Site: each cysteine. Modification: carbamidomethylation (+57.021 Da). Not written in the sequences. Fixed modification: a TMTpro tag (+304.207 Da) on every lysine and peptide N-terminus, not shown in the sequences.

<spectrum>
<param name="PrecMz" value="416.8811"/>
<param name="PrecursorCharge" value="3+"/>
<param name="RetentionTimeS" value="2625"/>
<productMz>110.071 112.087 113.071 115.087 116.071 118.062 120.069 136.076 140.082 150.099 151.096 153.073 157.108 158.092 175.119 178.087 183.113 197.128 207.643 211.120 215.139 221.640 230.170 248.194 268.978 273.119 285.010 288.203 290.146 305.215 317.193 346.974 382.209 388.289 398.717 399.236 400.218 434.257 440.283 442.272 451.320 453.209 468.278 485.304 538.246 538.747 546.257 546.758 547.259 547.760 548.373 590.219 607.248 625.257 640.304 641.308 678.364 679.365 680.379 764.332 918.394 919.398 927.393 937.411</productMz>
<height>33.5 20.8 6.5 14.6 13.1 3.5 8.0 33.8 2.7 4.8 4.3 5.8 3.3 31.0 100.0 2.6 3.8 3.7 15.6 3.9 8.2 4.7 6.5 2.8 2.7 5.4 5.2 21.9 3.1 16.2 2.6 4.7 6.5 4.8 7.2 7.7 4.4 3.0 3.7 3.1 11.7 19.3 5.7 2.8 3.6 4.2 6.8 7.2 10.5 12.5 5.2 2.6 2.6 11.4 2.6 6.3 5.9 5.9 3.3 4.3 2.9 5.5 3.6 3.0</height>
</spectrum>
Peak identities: 175.119 = y1; 290.146 = y2; 453.209 = y3; 625.257 = y5; 468.278 = b1; 398.717 = b4++; 157.108 = y1-H2O; 158.092 = y1-NH3; 273.119 = y2-NH3; 607.248 = y5-H2O; 764.332 = y6-NH3; 440.283 = a1; 112.087 = imm. R-NH3; 136.076 = imm. Y; 305.215 = cleaved tag
Suggested sequence: YRGDYDR - confident
PTMs: only the fixed ones
Formula: C48[13C]7H82N14[15N]2O17
Mass error: -0.4 ppm
Intensity explained: 45%
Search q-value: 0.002
Neutral mass: 1247.621 Da
Order not shown by the fragments: G3-D4

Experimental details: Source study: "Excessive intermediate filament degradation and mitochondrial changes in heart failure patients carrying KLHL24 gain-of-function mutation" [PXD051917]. This one is from Homo sapiens. The peptides come from proteins digested with trypsin. These are HCD spectra acquired on Orbitrap Exploris 480.